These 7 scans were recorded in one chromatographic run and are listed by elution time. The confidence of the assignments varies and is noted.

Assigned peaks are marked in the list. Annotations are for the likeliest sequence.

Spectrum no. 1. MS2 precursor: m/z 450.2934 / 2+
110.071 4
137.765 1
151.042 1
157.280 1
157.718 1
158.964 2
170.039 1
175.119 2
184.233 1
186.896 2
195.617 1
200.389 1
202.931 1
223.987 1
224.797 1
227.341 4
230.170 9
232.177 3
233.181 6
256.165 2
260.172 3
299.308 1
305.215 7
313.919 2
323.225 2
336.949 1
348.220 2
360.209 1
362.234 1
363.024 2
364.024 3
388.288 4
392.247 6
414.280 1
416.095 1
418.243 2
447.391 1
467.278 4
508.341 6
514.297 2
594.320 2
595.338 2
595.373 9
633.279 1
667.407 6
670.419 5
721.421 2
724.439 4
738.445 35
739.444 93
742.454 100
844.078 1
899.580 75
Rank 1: unidentified

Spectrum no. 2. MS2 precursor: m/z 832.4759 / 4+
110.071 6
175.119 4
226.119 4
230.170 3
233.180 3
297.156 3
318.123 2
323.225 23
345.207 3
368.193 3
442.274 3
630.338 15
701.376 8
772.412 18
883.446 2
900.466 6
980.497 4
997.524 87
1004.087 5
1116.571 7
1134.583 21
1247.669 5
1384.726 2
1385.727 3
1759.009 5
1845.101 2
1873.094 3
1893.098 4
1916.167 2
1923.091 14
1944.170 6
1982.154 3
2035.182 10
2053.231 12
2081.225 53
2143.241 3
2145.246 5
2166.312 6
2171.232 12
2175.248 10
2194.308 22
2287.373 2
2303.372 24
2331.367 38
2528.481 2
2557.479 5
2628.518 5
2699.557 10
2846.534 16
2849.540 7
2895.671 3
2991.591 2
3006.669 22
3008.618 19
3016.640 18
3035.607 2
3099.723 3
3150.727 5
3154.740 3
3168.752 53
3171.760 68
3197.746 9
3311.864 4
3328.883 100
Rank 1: not identified

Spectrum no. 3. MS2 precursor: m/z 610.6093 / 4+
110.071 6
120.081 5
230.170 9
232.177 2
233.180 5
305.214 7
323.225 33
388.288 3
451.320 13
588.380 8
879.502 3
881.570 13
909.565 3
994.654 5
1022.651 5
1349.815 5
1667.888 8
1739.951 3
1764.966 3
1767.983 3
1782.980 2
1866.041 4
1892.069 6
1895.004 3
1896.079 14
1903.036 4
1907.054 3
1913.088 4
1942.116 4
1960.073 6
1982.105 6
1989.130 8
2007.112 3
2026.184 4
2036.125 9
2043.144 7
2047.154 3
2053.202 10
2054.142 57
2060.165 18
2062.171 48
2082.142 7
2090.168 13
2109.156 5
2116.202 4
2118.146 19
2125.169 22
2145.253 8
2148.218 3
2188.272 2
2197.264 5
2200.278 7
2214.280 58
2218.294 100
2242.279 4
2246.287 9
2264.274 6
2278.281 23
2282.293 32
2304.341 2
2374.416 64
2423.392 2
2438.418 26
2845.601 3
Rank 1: none found

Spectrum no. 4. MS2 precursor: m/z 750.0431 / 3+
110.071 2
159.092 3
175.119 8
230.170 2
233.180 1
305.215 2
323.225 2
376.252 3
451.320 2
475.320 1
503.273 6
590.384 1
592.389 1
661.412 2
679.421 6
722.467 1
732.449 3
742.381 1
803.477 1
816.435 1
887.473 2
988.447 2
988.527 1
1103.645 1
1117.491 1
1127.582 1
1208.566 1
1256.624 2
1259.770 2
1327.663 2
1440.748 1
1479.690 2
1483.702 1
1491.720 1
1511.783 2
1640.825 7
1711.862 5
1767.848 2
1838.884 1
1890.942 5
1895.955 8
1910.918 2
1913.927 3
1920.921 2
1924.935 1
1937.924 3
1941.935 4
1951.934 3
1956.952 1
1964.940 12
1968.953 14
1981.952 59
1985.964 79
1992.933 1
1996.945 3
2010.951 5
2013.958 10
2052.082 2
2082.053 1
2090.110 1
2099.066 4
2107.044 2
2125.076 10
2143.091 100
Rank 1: not identified

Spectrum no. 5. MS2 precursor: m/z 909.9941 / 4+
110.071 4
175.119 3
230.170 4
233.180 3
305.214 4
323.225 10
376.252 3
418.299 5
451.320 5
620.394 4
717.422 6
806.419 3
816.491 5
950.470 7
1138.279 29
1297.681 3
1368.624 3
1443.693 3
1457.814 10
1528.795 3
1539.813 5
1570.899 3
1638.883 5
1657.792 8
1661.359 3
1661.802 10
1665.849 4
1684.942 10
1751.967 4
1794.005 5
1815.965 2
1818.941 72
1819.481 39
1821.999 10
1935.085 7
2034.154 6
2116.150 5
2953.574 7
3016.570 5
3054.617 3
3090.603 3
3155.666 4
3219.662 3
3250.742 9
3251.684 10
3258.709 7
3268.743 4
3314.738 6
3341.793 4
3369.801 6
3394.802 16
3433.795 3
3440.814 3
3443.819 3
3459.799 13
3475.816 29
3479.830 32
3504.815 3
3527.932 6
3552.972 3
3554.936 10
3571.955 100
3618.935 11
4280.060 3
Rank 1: no confident match

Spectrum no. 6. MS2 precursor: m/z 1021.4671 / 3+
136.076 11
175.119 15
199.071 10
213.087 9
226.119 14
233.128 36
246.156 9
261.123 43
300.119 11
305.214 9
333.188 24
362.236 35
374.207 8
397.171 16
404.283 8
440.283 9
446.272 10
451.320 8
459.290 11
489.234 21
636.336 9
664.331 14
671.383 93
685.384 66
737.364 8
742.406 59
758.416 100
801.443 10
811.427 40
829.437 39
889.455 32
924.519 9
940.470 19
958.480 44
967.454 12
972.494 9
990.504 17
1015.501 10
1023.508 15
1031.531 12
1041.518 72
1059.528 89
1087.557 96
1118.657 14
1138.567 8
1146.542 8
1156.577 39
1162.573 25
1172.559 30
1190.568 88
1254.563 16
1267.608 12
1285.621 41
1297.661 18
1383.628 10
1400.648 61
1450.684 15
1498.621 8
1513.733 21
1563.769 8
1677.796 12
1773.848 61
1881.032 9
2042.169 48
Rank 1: no confident match

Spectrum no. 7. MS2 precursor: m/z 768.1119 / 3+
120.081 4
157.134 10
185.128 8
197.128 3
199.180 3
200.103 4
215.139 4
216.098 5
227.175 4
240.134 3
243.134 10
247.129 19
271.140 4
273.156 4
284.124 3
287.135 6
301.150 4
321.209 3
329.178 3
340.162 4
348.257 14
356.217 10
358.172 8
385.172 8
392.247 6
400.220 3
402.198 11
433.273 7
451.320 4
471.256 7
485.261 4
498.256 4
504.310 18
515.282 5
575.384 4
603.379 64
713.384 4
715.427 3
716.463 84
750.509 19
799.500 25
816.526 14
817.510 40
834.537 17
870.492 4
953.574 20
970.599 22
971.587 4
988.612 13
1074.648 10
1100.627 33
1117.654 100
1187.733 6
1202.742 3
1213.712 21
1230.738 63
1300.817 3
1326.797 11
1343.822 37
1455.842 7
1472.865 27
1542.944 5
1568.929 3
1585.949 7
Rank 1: unknown

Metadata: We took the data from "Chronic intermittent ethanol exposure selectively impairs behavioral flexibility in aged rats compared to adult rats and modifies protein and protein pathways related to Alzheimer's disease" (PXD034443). The sample was taken from Rattus norvegicus. Conditions of this sample: material: hippocampus; time: aged (70 weeks old at start); tmt mix: ethanol gavage and water gavage rats; fraction: 7. The protease here was trypsin. Acquisition was done on Q Exactive HF.